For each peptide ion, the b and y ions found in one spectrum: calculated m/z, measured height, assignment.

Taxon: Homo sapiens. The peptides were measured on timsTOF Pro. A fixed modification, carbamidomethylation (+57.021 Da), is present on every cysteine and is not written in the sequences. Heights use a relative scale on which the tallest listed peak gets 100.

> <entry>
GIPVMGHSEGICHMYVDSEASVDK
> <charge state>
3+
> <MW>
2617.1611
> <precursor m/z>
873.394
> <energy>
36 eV
m/z (Th)|int|Annotation
262.140|49.1|y2
555.296|10.0|b6
690.809|49.1|y12(2+)
753.836|39.1|b14(2+)
770.824|45.5|y13(2+)
779.387|64.6|b8
850.379|44.6|y8
949.447|9.1|y9
1060.954|100.0|y19(2+)
1112.511|9.1|y10
1126.474|43.6|y20(2+)
1176.009|44.6|y21(2+)
1224.535|23.6|y22(2+)
1238.566|11.8|b12
1375.625|41.8|b13
$$$$

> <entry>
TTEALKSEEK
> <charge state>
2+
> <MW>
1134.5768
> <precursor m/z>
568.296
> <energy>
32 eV
m/z (Th)|int|Annotation
203.103|12.3|b2
276.155|100.0|y2
332.145|74.1|b3
403.182|77.8|b4
405.198|49.4|y3
492.230|69.1|y4
620.325|58.0|y5
731.393|79.0|b7
733.409|53.1|y6
804.446|75.3|y7
933.489|44.4|y8
$$$$

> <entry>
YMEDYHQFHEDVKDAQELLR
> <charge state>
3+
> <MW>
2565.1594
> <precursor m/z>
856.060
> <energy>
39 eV
m/z (Th)|int|Annotation
295.111|53.3|b2
401.287|9.3|y3
420.155|32.7|b6(2+)
424.154|68.2|b3
486.777|57.0|y8(2+)
530.330|45.8|y4
536.311|72.9|y9(2+)
539.181|66.4|b4
593.825|19.6|y10(2+)
626.248|40.2|b9(2+)
658.346|12.2|y11(2+)
658.388|64.5|y5
690.769|23.4|b10(2+)
702.244|88.8|b5
726.876|22.4|y12(2+)
729.425|72.9|y6
748.283|93.5|b11(2+)
797.817|100.0|b12(2+)
800.410|61.7|y13(2+)
839.303|9.3|b6
844.452|75.7|y7
861.865|27.1|b13(2+)
864.439|78.5|y14(2+)
919.378|49.5|b14(2+)
932.969|81.3|y15(2+)
954.896|43.9|b15(2+)
967.361|37.4|b7
972.547|48.6|y8
1014.500|58.0|y16(2+)
1018.926|20.6|b16(2+)
1071.616|22.4|y9
1072.014|44.8|y17(2+)
1083.447|23.4|b17(2+)
1114.430|29.9|b8
1136.535|68.2|y18(2+)
1186.643|21.5|y10
1196.531|9.3|b19(2+)
1202.055|59.8|y19(2+)
1380.531|29.0|b10
1452.744|20.6|y12
1594.627|9.3|b12
1599.812|29.9|y13
$$$$

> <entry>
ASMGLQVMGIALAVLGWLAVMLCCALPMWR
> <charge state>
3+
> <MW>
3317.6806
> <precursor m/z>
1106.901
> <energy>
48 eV
m/z (Th)|int|Annotation
361.198|57.9|y2
460.222|13.2|b5
492.239|46.0|y3
588.281|29.0|b6
589.292|100.0|y4
603.783|27.6|y9(2+)
687.349|44.7|b7
702.376|14.5|y5
718.837|90.8|y11(2+)
773.413|77.6|y6
875.411|30.3|b9
933.443|56.6|y7
988.495|26.3|b10
1093.474|50.0|y8
1172.617|75.0|b12
1206.558|56.6|y9
1243.654|64.5|b13
1337.599|34.2|y10
1512.828|50.0|b16
$$$$

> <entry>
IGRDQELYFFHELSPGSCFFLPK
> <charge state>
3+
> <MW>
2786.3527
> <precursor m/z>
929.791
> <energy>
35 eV
m/z (Th)|int|Annotation
357.250|38.9|y3
488.248|36.1|b8(2+)
759.874|87.5|y13(2+)
768.367|41.7|b12(2+)
811.417|52.8|y6
868.426|45.8|b14(2+)
916.952|13.9|b15(2+)
1052.523|61.1|y9
1139.555|100.0|y10
1142.528|13.9|b19(2+)
1269.626|91.7|b10
1272.604|58.3|b21(2+)
$$$$

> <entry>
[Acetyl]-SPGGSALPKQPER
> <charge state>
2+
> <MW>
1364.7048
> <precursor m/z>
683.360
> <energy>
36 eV
m/z (Th)|int|Annotation
227.103|50.9|b2
284.124|42.6|b3
341.146|100.0|b4
709.352|21.3|b8
837.446|28.7|b9
1025.574|19.4|y9
1082.595|33.3|y10
$$$$

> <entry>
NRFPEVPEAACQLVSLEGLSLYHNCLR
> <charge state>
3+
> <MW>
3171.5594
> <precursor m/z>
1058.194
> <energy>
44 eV
m/z (Th)|int|Annotation
520.762|8.7|b9(2+)
531.761|27.0|y8(2+)
562.277|24.4|y4
636.296|33.0|b11(2+)
644.315|17.4|b5
681.335|27.0|y11(2+)
699.336|20.9|y5
700.325|35.6|b12(2+)
743.383|41.7|b6
756.867|20.9|b13(2+)
781.393|38.3|y13(2+)
806.401|100.0|b14(2+)
862.399|10.4|y6
887.469|40.9|y15(2+)
969.479|39.1|b8
970.980|65.2|b17(2+)
999.491|23.5|b18(2+)
1040.516|8.7|b9
1056.033|68.7|b19(2+)
1062.515|20.9|y8
1102.551|40.9|y19(2+)
1363.174|30.4|b24(2+)
$$$$

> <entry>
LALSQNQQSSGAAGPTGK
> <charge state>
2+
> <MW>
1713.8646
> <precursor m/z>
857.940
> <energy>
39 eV
m/z (Th)|int|Annotation
204.134|26.6|y2
298.213|26.1|b3
305.182|17.1|y3
385.245|21.1|b4
402.235|86.9|y4
459.256|87.9|y5
513.303|34.7|b5
530.293|100.0|y6
601.330|24.1|y7
627.346|35.2|b6
658.352|28.1|y8
745.384|44.7|y9
755.405|36.2|b7
832.416|31.7|y10
883.463|15.1|b8
960.474|35.7|y11
970.495|15.6|b9
1057.527|22.6|b10
1088.533|12.6|y12
1114.549|13.6|b11
1185.586|24.6|b12
1202.576|47.2|y13
1256.623|20.6|b13
1313.644|5.0|b14
1330.635|25.6|y14
1417.667|11.6|y15
1511.745|12.1|b16
$$$$

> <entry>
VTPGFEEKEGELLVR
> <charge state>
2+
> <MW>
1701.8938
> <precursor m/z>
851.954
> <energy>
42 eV
m/z (Th)|int|Annotation
500.355|60.5|y4
631.309|73.7|b6
686.420|57.9|y6
815.462|15.8|y7
943.557|100.0|y8
1072.600|32.9|y9
1201.642|34.2|y10
1203.553|61.9|b11
1348.711|29.0|y11
1405.732|44.7|y12
1502.785|34.2|y13
$$$$

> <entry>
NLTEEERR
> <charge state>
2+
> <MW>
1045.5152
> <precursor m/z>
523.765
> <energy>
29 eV
m/z (Th)|int|Annotation
228.134|98.5|b2
329.182|43.3|b3
331.220|32.8|y2
458.225|40.3|b4
460.263|43.3|y3
587.267|16.4|b5
589.305|97.0|y4
718.348|100.0|y5
819.396|68.7|y6
872.411|14.9|b7
$$$$